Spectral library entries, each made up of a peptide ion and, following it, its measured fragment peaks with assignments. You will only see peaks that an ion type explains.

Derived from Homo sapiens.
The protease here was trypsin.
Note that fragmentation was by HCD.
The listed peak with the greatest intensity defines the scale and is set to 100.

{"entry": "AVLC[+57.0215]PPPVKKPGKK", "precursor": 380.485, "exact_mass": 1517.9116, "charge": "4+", "MZ": [129.102, 130.086, 133.043, 143.118, 147.113, 171.112, 359.237, 429.281, 441.300, 489.826, 538.352, 685.469, 881.591, 978.645], "rel_int": [85, 20, 15, 100, 24, 33, 11, 21, 30, 63, 66, 7, 19, 7], "annotation": ["y1-H2O", "y1-NH3", "C(cam) immonium", "a2", "y1", "b2", "y10³⁺", "y4", "y8²⁺", "y9²⁺", "y10²⁺", "y6", "y8", "y9"]}
Assignment confidence: very strong, 99%